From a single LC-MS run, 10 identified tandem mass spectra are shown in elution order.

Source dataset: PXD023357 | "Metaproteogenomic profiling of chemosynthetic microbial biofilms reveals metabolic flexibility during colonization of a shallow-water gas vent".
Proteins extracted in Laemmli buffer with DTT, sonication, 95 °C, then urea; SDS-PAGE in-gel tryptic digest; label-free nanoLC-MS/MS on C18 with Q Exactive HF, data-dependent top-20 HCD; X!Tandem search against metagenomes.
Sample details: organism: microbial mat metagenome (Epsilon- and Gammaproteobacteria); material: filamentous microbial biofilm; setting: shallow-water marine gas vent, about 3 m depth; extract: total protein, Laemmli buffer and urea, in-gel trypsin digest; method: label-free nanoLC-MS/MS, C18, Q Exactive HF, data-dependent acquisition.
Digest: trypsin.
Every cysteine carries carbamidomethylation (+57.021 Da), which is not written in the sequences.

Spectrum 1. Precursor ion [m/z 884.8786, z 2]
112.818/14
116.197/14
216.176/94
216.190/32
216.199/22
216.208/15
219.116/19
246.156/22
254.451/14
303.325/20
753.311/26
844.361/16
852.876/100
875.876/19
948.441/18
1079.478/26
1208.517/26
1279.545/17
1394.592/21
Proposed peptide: M[Oxidation]VQDAEMNKSEDEAR [fairly confident, 90%]
Assigned peaks:
112.818/14 <?>
116.197/14 <?>
216.176/94 <?>
216.190/32 <?>
216.199/22 <?>
216.208/15 <?>
219.116/19 <a2>
246.156/22 <y2>
254.451/14 <?>
303.325/20 <?>
753.311/26 <b13-H2O++>
844.361/16 <?>
852.876/100 <p-CH4SO++>
875.876/19 <p-H2O++>
948.441/18 <y8>
1079.478/26 <y9>
1208.517/26 <y10>
1279.545/17 <b11>
1394.592/21 <y12>

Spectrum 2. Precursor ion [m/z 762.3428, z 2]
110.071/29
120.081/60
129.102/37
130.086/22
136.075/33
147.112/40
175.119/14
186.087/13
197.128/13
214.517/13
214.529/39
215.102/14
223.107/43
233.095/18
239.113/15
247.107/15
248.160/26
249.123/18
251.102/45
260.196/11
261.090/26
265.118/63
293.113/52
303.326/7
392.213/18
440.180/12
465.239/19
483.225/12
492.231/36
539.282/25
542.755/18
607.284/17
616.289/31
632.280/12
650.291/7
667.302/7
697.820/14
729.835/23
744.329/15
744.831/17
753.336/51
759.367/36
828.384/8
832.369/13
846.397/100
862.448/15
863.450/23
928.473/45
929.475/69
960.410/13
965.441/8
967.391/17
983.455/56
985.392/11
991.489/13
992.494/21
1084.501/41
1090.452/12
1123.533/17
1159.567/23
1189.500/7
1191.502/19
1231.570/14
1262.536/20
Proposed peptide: EYFTHSGYFGSTK [confident, 99%]
Assigned peaks:
110.071/29 <H immonium>
120.081/60 <F immonium>
129.102/37 <y1-H2O>
130.086/22 <y1-NH3>
136.075/33 <Y immonium>
147.112/40 <y1>
175.119/14 <?>
186.087/13 <?>
197.128/13 <?>
214.517/13 <?>
214.529/39 <?>
215.102/14 <?>
223.107/43 <?>
233.095/18 <?>
239.113/15 <internal-TH>
247.107/15 <?>
248.160/26 <y2>
249.123/18 <internal-FT>
251.102/45 <?>
260.196/11 <?>
261.090/26 <?>
265.118/63 <a2>
293.113/52 <b2>
303.326/7 <?>
392.213/18 <y4>
440.180/12 <b3>
465.239/19 <?>
483.225/12 <y9-H2O++>
492.231/36 <y9++>
539.282/25 <y5>
542.755/18 <y10++>
607.284/17 <y11-H2O++>
616.289/31 <y11++>
632.280/12 <?>
650.291/7 <?>
667.302/7 <?>
697.820/14 <y12++>
729.835/23 <?>
744.329/15 <?>
744.831/17 <?>
753.336/51 <p-H2O++>
759.367/36 <y7>
828.384/8 <y8-H2O>
832.369/13 <?>
846.397/100 <y8>
862.448/15 <?>
863.450/23 <?>
928.473/45 <?>
929.475/69 <?>
960.410/13 <?>
965.441/8 <y9-H2O>
967.391/17 <b8-H2O>
983.455/56 <y9>
985.392/11 <?>
991.489/13 <?>
992.494/21 <?>
1084.501/41 <y10>
1090.452/12 <?>
1123.533/17 <?>
1159.567/23 <?>
1189.500/7 <b10>
1191.502/19 <?>
1231.570/14 <y11>
1262.536/20 <?>

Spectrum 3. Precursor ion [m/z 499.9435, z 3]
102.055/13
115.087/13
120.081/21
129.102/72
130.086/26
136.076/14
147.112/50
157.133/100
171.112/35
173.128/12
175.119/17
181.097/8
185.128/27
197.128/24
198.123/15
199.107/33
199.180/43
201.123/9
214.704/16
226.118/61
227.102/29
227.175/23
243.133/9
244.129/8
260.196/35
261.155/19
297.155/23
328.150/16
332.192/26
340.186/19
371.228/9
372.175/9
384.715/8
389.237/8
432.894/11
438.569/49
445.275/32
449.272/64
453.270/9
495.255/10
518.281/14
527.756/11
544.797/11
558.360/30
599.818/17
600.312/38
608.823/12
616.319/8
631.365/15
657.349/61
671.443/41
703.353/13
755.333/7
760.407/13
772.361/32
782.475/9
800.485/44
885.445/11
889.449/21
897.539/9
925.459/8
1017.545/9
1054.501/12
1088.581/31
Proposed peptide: ALPQAKEELEELK [confident, 99%]
Assigned peaks:
102.055/13 <E immonium>
115.087/13 <?>
120.081/21 <?>
129.102/72 <y1-H2O>
130.086/26 <y1-NH3>
136.076/14 <?>
147.112/50 <y1>
157.133/100 <a2>
171.112/35 <?>
173.128/12 <?>
175.119/17 <?>
181.097/8 <?>
185.128/27 <b2>
197.128/24 <?>
198.123/15 <?>
199.107/33 <?>
199.180/43 <?>
201.123/9 <?>
214.704/16 <?>
226.118/61 <?>
227.102/29 <?>
227.175/23 <?>
243.133/9 <?>
244.129/8 <?>
260.196/35 <y2>
261.155/19 <?>
297.155/23 <internal-PQA>
328.150/16 <?>
332.192/26 <?>
340.186/19 <?>
371.228/9 <y3-H2O>
372.175/9 <internal-EEL>
384.715/8 <?>
389.237/8 <y3>
432.894/11 <?>
438.569/49 <y11+++>
445.275/32 <?>
449.272/64 <?>
453.270/9 <?>
495.255/10 <?>
518.281/14 <y4>
527.756/11 <?>
544.797/11 <y9++>
558.360/30 <?>
599.818/17 <y10-H2O++>
600.312/38 <y10-NH3++>
608.823/12 <y10++>
616.319/8 <?>
631.365/15 <y5>
657.349/61 <y11++>
671.443/41 <?>
703.353/13 <?>
755.333/7 <?>
760.407/13 <y6>
772.361/32 <?>
782.475/9 <?>
800.485/44 <?>
885.445/11 <?>
889.449/21 <y7>
897.539/9 <?>
925.459/8 <?>
1017.545/9 <y8>
1054.501/12 <?>
1088.581/31 <y9>

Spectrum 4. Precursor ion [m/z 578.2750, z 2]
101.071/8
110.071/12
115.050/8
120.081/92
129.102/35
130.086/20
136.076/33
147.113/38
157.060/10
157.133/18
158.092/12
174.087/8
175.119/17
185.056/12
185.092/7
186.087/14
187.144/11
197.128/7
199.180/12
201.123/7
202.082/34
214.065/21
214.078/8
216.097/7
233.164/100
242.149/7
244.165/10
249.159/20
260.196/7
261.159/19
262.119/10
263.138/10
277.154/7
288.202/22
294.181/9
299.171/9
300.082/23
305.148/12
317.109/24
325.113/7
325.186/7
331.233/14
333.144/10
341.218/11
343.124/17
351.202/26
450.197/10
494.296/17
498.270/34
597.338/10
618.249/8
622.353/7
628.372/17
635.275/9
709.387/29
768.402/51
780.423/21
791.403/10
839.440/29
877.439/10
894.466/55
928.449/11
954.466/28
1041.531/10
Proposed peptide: SNDAGNVFGFK [confident, 99%]
Assigned peaks:
101.071/8 <?>
110.071/12 <?>
115.050/8 <?>
120.081/92 <F immonium>
129.102/35 <y1-H2O>
130.086/20 <y1-NH3>
136.076/33 <?>
147.113/38 <y1>
157.060/10 <?>
157.133/18 <?>
158.092/12 <?>
174.087/8 <a2>
175.119/17 <?>
185.056/12 <b2-NH3>
185.092/7 <?>
186.087/14 <?>
187.144/11 <?>
197.128/7 <?>
199.180/12 <?>
201.123/7 <?>
202.082/34 <b2>
214.065/21 <?>
214.078/8 <?>
216.097/7 <?>
233.164/100 <?>
242.149/7 <?>
244.165/10 <?>
249.159/20 <?>
260.196/7 <?>
261.159/19 <?>
262.119/10 <?>
263.138/10 <?>
277.154/7 <y2-NH3>
288.202/22 <?>
294.181/9 <y2>
299.171/9 <y5++>
300.082/23 <b3-NH3>
305.148/12 <?>
317.109/24 <b3>
325.113/7 <?>
325.186/7 <?>
331.233/14 <?>
333.144/10 <?>
341.218/11 <?>
343.124/17 <?>
351.202/26 <y3>
450.197/10 <?>
494.296/17 <?>
498.270/34 <y4>
597.338/10 <y5>
618.249/8 <?>
622.353/7 <?>
628.372/17 <?>
635.275/9 <?>
709.387/29 <?>
768.402/51 <y7>
780.423/21 <?>
791.403/10 <?>
839.440/29 <y8>
877.439/10 <?>
894.466/55 <?>
928.449/11 <?>
954.466/28 <y9>
1041.531/10 <?>

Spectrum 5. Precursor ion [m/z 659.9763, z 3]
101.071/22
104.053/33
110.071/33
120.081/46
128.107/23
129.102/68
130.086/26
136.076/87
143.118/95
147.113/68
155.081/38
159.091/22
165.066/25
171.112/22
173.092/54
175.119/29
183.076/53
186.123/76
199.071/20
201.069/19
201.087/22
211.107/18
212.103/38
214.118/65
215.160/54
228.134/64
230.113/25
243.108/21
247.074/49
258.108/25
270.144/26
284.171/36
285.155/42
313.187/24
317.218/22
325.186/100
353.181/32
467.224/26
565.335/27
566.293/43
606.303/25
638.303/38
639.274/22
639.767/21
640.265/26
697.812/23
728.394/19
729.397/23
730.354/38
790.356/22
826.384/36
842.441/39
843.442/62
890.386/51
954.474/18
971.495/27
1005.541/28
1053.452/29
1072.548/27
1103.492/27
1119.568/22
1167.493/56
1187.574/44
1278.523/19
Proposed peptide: EAGINVVQNYCAM[Oxidation]VEHK [confident, 99%]
Assigned peaks:
101.071/22 <Q immonium>
104.053/33 <M immonium>
110.071/33 <H immonium>
120.081/46 <?>
128.107/23 <?>
129.102/68 <y1-H2O>
130.086/26 <y1-NH3>
136.076/87 <Y immonium>
143.118/95 <?>
147.113/68 <y1>
155.081/38 <?>
159.091/22 <?>
165.066/25 <?>
171.112/22 <?>
173.092/54 <a2>
175.119/29 <?>
183.076/53 <b2-H2O>
186.123/76 <?>
199.071/20 <?>
201.069/19 <?>
201.087/22 <b2>
211.107/18 <?>
212.103/38 <?>
214.118/65 <?>
215.160/54 <?>
228.134/64 <?>
230.113/25 <a3>
243.108/21 <?>
247.074/49 <?>
258.108/25 <b3>
270.144/26 <?>
284.171/36 <y2>
285.155/42 <internal-GIN>
313.187/24 <internal-NVV>
317.218/22 <?>
325.186/100 <?>
353.181/32 <b4-H2O>
467.224/26 <b5-H2O>
565.335/27 <?>
566.293/43 <b6-H2O>
606.303/25 <?>
638.303/38 <?>
639.274/22 <y10-H2O++>
639.767/21 <y10-NH3++>
640.265/26 <y10-NH3++ isotope>
697.812/23 <y11++>
728.394/19 <?>
729.397/23 <?>
730.354/38 <y6>
790.356/22 <?>
826.384/36 <y7-CH4SO>
842.441/39 <?>
843.442/62 <?>
890.386/51 <y7>
954.474/18 <?>
971.495/27 <?>
1005.541/28 <?>
1053.452/29 <y8>
1072.548/27 <?>
1103.492/27 <y9-CH4SO>
1119.568/22 <?>
1167.493/56 <y9>
1187.574/44 <?>
1278.523/19 <y10-NH3>
Looks chimeric with: MDTQNYTFGIK (2+), giving 247.074 [b2], 317.218 [y3], 565.335 [y5], 728.394 [y6], 842.441 [y7]

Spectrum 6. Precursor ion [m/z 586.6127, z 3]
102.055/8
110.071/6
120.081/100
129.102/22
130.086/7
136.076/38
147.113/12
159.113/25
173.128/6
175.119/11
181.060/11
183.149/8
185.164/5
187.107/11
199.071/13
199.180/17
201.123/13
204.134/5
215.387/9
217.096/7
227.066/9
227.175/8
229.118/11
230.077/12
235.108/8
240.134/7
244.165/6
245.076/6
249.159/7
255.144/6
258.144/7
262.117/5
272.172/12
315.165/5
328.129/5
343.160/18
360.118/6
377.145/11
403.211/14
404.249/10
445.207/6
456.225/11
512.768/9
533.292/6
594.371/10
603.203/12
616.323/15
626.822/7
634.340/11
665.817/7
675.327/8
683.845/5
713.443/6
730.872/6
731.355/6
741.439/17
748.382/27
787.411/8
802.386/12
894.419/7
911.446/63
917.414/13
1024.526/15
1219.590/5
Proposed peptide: EDFNDLIYNTEKEK [confident, 99%]
Assigned peaks:
102.055/8 <a1>
110.071/6 <?>
120.081/100 <F immonium>
129.102/22 <y1-H2O>
130.086/7 <y1-NH3>
136.076/38 <Y immonium>
147.113/12 <y1>
159.113/25 <?>
173.128/6 <?>
175.119/11 <?>
181.060/11 <?>
183.149/8 <?>
185.164/5 <?>
187.107/11 <?>
199.071/13 <?>
199.180/17 <internal-LI-CO>
201.123/13 <internal-DL-CO>
204.134/5 <?>
215.387/9 <?>
217.096/7 <?>
227.066/9 <b2-H2O>
227.175/8 <internal-LI>
229.118/11 <internal-DL>
230.077/12 <internal-ND>
235.108/8 <?>
240.134/7 <?>
244.165/6 <?>
245.076/6 <b2>
249.159/7 <?>
255.144/6 <?>
258.144/7 <y2-H2O>
262.117/5 <internal-FN>
272.172/12 <?>
315.165/5 <?>
328.129/5 <?>
343.160/18 <internal-NDL>
360.118/6 <?>
377.145/11 <internal-DFN>
403.211/14 <?>
404.249/10 <y3>
445.207/6 <?>
456.225/11 <y7++>
512.768/9 <y8++>
533.292/6 <y4>
594.371/10 <?>
603.203/12 <b5-H2O>
616.323/15 <y5-H2O>
626.822/7 <y10++>
634.340/11 <y5>
665.817/7 <?>
675.327/8 <y11-NH3++>
683.845/5 <y11++>
713.443/6 <?>
730.872/6 <?>
731.355/6 <y6-NH3>
741.439/17 <?>
748.382/27 <y6>
787.411/8 <?>
802.386/12 <?>
894.419/7 <y7-NH3>
911.446/63 <y7>
917.414/13 <?>
1024.526/15 <y8>
1219.590/5 <?>

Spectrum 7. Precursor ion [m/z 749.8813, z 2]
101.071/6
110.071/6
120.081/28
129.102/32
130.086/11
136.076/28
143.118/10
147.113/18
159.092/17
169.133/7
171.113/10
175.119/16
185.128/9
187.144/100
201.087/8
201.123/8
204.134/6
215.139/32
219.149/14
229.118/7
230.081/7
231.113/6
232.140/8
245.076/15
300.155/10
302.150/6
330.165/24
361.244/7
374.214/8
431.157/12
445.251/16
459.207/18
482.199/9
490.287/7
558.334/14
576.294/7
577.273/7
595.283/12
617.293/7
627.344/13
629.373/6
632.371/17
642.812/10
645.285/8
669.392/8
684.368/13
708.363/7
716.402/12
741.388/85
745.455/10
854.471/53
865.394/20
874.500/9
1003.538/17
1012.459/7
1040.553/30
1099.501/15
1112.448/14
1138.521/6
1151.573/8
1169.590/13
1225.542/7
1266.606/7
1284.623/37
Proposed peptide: TLDEWLGGHETLK [confident, 99%]
Assigned peaks:
101.071/6 <?>
110.071/6 <H immonium>
120.081/28 <?>
129.102/32 <y1-H2O>
130.086/11 <y1-NH3>
136.076/28 <?>
143.118/10 <internal-LG-CO>
147.113/18 <y1>
159.092/17 <W immonium>
169.133/7 <?>
171.113/10 <internal-LG>
175.119/16 <?>
185.128/9 <?>
187.144/100 <a2>
201.087/8 <?>
201.123/8 <internal-LD-CO>
204.134/6 <?>
215.139/32 <b2>
219.149/14 <?>
229.118/7 <internal-LD>
230.081/7 <?>
231.113/6 <?>
232.140/8 <?>
245.076/15 <internal-DE>
300.155/10 <?>
302.150/6 <?>
330.165/24 <b3>
361.244/7 <y3>
374.214/8 <?>
431.157/12 <internal-DEW>
445.251/16 <?>
459.207/18 <b4>
482.199/9 <?>
490.287/7 <y4>
558.334/14 <?>
576.294/7 <y10-H2O++>
577.273/7 <?>
595.283/12 <?>
617.293/7 <a5>
627.344/13 <y5>
629.373/6 <?>
632.371/17 <?>
642.812/10 <y11++>
645.285/8 <b5>
669.392/8 <?>
684.368/13 <y6>
708.363/7 <?>
716.402/12 <?>
741.388/85 <y7>
745.455/10 <?>
854.471/53 <y8>
865.394/20 <?>
874.500/9 <?>
1003.538/17 <?>
1012.459/7 <?>
1040.553/30 <y9>
1099.501/15 <?>
1112.448/14 <?>
1138.521/6 <b10>
1151.573/8 <y10-H2O>
1169.590/13 <y10>
1225.542/7 <?>
1266.606/7 <y11-H2O>
1284.623/37 <y11>

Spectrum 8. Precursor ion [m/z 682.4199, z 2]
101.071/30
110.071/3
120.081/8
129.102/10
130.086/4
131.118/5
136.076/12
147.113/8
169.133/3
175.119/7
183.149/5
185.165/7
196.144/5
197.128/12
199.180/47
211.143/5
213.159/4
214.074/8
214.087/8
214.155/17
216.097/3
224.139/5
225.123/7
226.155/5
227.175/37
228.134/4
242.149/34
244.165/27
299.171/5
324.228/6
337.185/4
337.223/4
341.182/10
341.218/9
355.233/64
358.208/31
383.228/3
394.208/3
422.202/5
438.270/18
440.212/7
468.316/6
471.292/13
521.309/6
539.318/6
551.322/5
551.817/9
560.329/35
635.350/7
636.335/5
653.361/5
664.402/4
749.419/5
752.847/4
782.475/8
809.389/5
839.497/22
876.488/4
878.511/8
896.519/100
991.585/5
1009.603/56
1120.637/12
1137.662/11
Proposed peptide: ILQLGGTPLLNPK [confident, 99%]
Assigned peaks:
101.071/30 <Q immonium>
110.071/3 <?>
120.081/8 <?>
129.102/10 <y1-H2O>
130.086/4 <y1-NH3>
131.118/5 <?>
136.076/12 <?>
147.113/8 <y1>
169.133/3 <?>
175.119/7 <?>
183.149/5 <internal-PL-CO>
185.165/7 <?>
196.144/5 <?>
197.128/12 <?>
199.180/47 <a2>
211.143/5 <internal-PL>
213.159/4 <?>
214.074/8 <?>
214.087/8 <?>
214.155/17 <internal-LQ-CO>
216.097/3 <internal-GGT>
224.139/5 <?>
225.123/7 <?>
226.155/5 <y2-H2O>
227.175/37 <b2>
228.134/4 <internal-LN>
242.149/34 <internal-LQ>
244.165/27 <y2>
299.171/5 <internal-QLG>
324.228/6 <internal-PLL>
337.185/4 <?>
337.223/4 <b3-H2O>
341.182/10 <y3-NH3>
341.218/9 <y6++>
355.233/64 <b3>
358.208/31 <y3>
383.228/3 <y7-NH3++>
394.208/3 <?>
422.202/5 <?>
438.270/18 <internal-PLLN>
440.212/7 <?>
468.316/6 <b4>
471.292/13 <y4>
521.309/6 <?>
539.318/6 <?>
551.322/5 <?>
551.817/9 <?>
560.329/35 <y11-H2O++>
635.350/7 <?>
636.335/5 <?>
653.361/5 <?>
664.402/4 <y6-NH3>
749.419/5 <?>
752.847/4 <?>
782.475/8 <y7>
809.389/5 <?>
839.497/22 <y8>
876.488/4 <?>
878.511/8 <y9-H2O>
896.519/100 <y9>
991.585/5 <y10-H2O>
1009.603/56 <y10>
1120.637/12 <y11-NH3>
1137.662/11 <y11>

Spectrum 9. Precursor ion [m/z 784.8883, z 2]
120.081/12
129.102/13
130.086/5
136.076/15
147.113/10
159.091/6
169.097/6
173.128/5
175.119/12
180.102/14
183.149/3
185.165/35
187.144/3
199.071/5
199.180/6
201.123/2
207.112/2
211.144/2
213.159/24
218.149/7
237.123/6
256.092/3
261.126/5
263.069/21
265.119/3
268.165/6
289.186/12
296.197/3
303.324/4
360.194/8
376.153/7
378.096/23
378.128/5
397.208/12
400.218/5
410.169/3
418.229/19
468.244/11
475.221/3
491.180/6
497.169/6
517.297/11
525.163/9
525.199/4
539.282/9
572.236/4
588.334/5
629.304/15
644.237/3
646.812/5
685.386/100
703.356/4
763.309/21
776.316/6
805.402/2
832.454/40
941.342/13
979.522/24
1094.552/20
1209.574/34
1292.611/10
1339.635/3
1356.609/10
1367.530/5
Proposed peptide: VLM[Oxidation]DDFFPAVEAAK [confident, 99%]
Assigned peaks:
120.081/12 <F immonium>
129.102/13 <y1-H2O>
130.086/5 <y1-NH3>
136.076/15 <?>
147.113/10 <y1>
159.091/6 <?>
169.097/6 <internal-PA>
173.128/5 <?>
175.119/12 <?>
180.102/14 <?>
183.149/3 <?>
185.165/35 <a2>
187.144/3 <?>
199.071/5 <?>
199.180/6 <?>
201.123/2 <y2-NH3>
207.112/2 <?>
211.144/2 <?>
213.159/24 <b2>
218.149/7 <y2>
237.123/6 <?>
256.092/3 <?>
261.126/5 <internal-LM[Oxidation]>
263.069/21 <internal-M[Oxidation]D>
265.119/3 <?>
268.165/6 <internal-PAV>
289.186/12 <y3>
296.197/3 <b3-CH4SO>
303.324/4 <?>
360.194/8 <b3>
376.153/7 <internal-LM[Oxidation]D>
378.096/23 <internal-M[Oxidation]DD>
378.128/5 <internal-DDF>
397.208/12 <internal-PAVE>
400.218/5 <y4-H2O>
410.169/3 <internal-DFF>
418.229/19 <y4>
468.244/11 <internal-PAVEA>
475.221/3 <b4>
491.180/6 <internal-LM[Oxidation]DD>
497.169/6 <?>
517.297/11 <y5>
525.163/9 <internal-M[Oxidation]DDF>
525.199/4 <internal-DDFF>
539.282/9 <internal-PAVEAA>
572.236/4 <b5-H2O>
588.334/5 <y6>
629.304/15 <?>
644.237/3 <?>
646.812/5 <?>
685.386/100 <y7>
703.356/4 <?>
763.309/21 <?>
776.316/6 <?>
805.402/2 <?>
832.454/40 <y8>
941.342/13 <?>
979.522/24 <y9>
1094.552/20 <y10>
1209.574/34 <y11>
1292.611/10 <y12-CH4SO>
1339.635/3 <?>
1356.609/10 <y12>
1367.530/5 <?>

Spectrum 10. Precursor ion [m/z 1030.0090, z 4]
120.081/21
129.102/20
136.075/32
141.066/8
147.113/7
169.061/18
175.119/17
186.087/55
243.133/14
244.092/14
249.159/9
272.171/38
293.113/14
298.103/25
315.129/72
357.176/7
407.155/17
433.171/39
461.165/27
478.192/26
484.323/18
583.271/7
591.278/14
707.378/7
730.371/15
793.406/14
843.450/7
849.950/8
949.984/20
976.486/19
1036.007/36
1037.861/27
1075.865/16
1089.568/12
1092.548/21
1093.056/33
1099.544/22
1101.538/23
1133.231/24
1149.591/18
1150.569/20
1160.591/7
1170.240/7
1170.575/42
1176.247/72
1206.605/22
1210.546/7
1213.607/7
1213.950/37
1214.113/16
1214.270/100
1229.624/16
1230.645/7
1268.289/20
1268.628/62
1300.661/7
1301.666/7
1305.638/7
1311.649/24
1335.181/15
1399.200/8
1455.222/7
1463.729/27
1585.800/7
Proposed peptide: ANEYIETADAIEENKELLGDAELGDLAKEELSELEPR [confident, 99%]
Assigned peaks:
120.081/21 <?>
129.102/20 <?>
136.075/32 <Y immonium>
141.066/8 <?>
147.113/7 <?>
169.061/18 <b2-NH3>
175.119/17 <y1>
186.087/55 <b2>
243.133/14 <internal-IE>
244.092/14 <internal-NE>
249.159/9 <?>
272.171/38 <y2>
293.113/14 <internal-EY>
298.103/25 <b3-NH3>
315.129/72 <b3>
357.176/7 <y6-NH3++>
407.155/17 <internal-NEY>
433.171/39 <?>
461.165/27 <b4-NH3>
478.192/26 <b4>
484.323/18 <?>
583.271/7 <?>
591.278/14 <b5>
707.378/7 <y12++>
730.371/15 <y6>
793.406/14 <y14++>
843.450/7 <y7>
849.950/8 <y15++>
949.984/20 <y17++>
976.486/19 <?>
1036.007/36 <y19++>
1037.861/27 <?>
1075.865/16 <y29+++>
1089.568/12 <?>
1092.548/21 <y20++>
1093.056/33 <y20++ isotope>
1099.544/22 <y30+++>
1101.538/23 <y9>
1133.231/24 <y31+++>
1149.591/18 <?>
1150.569/20 <?>
1160.591/7 <?>
1170.240/7 <?>
1170.575/42 <?>
1176.247/72 <y32+++>
1206.605/22 <?>
1210.546/7 <?>
1213.607/7 <y22++>
1213.950/37 <y33+++>
1214.113/16 <y22++ isotope>
1214.270/100 <?>
1229.624/16 <y10>
1230.645/7 <?>
1268.289/20 <y34+++>
1268.628/62 <y34+++ isotope>
1300.661/7 <y11>
1301.666/7 <y11 isotope>
1305.638/7 <?>
1311.649/24 <?>
1335.181/15 <?>
1399.200/8 <y25++>
1455.222/7 <y26-NH3++>
1463.729/27 <y26++>
1585.800/7 <y14>